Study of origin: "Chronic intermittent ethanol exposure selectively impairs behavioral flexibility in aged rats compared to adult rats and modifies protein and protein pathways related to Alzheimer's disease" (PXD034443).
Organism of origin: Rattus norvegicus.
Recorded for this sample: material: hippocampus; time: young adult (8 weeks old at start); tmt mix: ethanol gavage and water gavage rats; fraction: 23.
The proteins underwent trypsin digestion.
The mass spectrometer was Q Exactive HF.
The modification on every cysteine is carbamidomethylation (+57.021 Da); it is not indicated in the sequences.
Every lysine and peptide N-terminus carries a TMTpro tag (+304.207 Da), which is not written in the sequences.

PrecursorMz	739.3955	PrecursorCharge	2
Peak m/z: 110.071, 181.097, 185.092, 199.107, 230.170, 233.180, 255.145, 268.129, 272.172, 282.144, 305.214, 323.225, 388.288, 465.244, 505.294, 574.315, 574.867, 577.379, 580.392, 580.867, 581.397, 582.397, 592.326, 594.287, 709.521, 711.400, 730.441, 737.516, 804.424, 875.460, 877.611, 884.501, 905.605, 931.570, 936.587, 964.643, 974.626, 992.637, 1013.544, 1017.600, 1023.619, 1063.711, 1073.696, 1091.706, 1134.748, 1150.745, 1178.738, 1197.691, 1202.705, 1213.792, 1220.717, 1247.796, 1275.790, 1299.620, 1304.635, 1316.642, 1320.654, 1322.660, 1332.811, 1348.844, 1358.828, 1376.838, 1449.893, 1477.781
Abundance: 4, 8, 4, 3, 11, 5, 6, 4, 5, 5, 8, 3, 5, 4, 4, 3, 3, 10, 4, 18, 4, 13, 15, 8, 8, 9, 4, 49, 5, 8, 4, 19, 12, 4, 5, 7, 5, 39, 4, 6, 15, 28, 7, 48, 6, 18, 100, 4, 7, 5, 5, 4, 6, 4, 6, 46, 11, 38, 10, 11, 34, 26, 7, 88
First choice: CEPIAMTVPR, probability 90%
Modified residues: only the fixed ones
Theoretical neutral mass: 1476.7753 Da
Mass error: +0.7 ppm
Matched intensity: 18%
Protein match: Coronin-1A (Coro1a, Q91ZN1)
Position in protein: 345-354
Residues the ladder does not order: P3-I4, M6-V8, P9-R10
Annotation: 255.145 -> y2-17; 272.172 -> y2; 305.214 -> intact tag; 465.244 -> b1; 594.287 -> b2; 804.424 -> b4; 875.460 -> b5; 884.501 -> y8; 1013.544 -> y9; 1477.781 -> prec